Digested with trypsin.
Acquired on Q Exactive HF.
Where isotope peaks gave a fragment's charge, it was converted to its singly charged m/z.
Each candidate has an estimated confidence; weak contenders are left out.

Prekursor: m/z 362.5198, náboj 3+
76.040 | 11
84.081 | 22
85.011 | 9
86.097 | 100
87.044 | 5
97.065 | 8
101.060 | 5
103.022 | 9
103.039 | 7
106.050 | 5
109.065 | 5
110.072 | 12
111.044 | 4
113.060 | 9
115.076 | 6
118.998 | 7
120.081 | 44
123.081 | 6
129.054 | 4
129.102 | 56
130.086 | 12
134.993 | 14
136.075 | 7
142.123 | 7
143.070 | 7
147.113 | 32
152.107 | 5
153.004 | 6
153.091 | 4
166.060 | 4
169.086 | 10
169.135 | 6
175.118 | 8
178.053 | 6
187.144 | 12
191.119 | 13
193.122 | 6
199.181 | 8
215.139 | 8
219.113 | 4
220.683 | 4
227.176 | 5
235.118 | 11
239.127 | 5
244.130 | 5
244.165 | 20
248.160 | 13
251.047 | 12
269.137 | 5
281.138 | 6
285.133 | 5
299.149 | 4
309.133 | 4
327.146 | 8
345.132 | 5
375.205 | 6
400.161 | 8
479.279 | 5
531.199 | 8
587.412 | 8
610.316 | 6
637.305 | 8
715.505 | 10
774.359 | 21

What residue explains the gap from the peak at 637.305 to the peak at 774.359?
Gap of 137.054 observed, consistent with residue mass 137.059 for histidine (H).

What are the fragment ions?
imm. K-NH3 = 84.081; imm. L/I = 86.097; imm. H = 110.072; imm. F = 120.081; y1-H2O = 129.102; y1-NH3 = 130.086; y1 = 147.113; a2 = 187.144; b2 = 215.139; y2 = 244.165; y3 = 375.205; internal-HFD = 400.161; internal-HFDM = 531.199; y5 = 637.305; y6 = 774.359

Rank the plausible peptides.
ITPHFDMPK
P(correct): 0.99
Next best: none

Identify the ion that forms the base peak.
The signal at m/z 86.097 is annotated imm. L/I: the immonium ion of leucine or isoleucine.

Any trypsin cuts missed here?
Missed sites: 0.

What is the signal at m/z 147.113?
mz=147.113; ion=y1; description=the last residue (K), charge 1+